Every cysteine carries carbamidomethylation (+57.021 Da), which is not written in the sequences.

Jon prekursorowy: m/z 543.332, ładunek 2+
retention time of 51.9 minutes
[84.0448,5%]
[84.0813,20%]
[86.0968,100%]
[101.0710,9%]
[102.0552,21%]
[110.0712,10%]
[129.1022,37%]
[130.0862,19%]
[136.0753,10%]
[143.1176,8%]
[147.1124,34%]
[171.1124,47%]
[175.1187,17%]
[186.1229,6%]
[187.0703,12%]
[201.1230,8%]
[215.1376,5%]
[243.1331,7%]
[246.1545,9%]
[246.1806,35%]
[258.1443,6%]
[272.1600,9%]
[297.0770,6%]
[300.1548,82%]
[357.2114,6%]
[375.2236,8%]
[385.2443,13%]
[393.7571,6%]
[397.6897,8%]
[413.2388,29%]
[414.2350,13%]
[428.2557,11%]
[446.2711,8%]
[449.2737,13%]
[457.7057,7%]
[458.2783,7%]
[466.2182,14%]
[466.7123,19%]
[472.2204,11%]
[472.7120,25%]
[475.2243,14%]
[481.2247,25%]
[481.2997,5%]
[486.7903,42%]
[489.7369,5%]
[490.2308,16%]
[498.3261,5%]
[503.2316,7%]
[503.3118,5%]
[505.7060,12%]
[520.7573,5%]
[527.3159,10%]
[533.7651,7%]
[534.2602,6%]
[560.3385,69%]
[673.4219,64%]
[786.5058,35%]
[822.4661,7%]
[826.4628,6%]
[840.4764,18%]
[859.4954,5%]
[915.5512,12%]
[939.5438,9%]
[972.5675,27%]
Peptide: LGELLGKEVK, 0.99
Modifications: none
Explained intensity: 73%
Bond coverage: 8 of 9
Protein: Phosphoglycerate kinase (pgk, A0ABM5M189)
Organism: Bacillus atrophaeus
Measured neutral mass: 1084.649 Da
Assigned peaks:
147.11	y1+ +K
246.18	y2+ +V
375.22	y3+ +E
560.34	y5+ +GK
673.42	y6+ +L
786.51	y7+ +L
393.76	y7++
915.55	y8+ +E
458.28	y8++
972.57	y9+ +G
486.79	y9++
171.11	b2+ +LG
300.15	b3+ +E
413.24	b4+ +L
840.48	b8+
939.54	b9+ +V
129.10	y1-H2O+
130.09	y1-NH3+
357.21	y3-H2O+
385.24	y7-NH3++
449.27	y8-H2O++
822.47	b8-H2O+
143.12	a2+
272.16	a3+
186.12	int. GK
187.07	int. GE
215.14	int. EL-CO
243.13	int. EL
258.14	int. KE
414.24	int. GKEV
84.04	Imm-E-H2O
84.08	Imm-K-NH3
86.10	Imm-L/I
102.06	Imm-E

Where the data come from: The sample comes from Bacillus atrophaeus ATCC 9372. Recorded for this sample: strain: ATCC 9372; material: spores; extract: SDS-PAGE single band, trypsin digest. Proteins were subjected to digestion with trypsin. The experiment used Q Exactive HF as its mass spectrometer.